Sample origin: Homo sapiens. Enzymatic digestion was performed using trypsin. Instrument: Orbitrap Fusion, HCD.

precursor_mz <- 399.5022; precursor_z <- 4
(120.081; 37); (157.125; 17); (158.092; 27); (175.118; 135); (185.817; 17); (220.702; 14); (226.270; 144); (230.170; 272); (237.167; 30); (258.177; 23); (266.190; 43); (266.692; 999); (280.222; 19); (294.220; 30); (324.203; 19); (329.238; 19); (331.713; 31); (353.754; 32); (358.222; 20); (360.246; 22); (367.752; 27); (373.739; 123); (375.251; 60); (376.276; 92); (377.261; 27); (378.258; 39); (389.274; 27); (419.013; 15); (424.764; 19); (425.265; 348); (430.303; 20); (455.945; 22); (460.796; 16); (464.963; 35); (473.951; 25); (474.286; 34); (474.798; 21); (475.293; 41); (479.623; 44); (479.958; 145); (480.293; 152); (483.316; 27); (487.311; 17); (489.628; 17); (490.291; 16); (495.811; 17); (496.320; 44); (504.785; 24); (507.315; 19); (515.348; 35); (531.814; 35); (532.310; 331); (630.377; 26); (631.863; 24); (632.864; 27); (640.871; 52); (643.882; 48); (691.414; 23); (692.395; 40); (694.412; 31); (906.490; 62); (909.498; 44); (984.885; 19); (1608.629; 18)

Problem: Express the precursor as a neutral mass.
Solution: Applying (m/z − 1.00728) × 4 yields 1593.980 Da.

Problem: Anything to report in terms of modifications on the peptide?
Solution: Yes, it has a TMT 6/10/11-plex tag on the N-terminus, a TMT 6/10/11-plex tag on K1 and a TMT 6/10/11-plex tag on K6.

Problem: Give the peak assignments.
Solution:
175.118	y1+ +R
266.692	y2++ +K[TMT6plex]
324.203	y3++ +D
373.739	y4++ +V
504.785	y6++ +FD
294.220	b1++ +[TMT6plex]-K[TMT6plex]
367.752	b2++ +F
425.265	b3++ +D
474.798	b4++ +V
532.310	b5++ +D
158.092	y1-NH3+
515.348	y2-NH3+
258.177	y2-NH3++
630.377	y3-NH3+
120.081	Imm-F
230.170	cleaved tag

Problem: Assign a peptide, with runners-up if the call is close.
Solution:
* [TMT6plex]-K[TMT6plex]FDVDK[TMT6plex]R - very high, 99%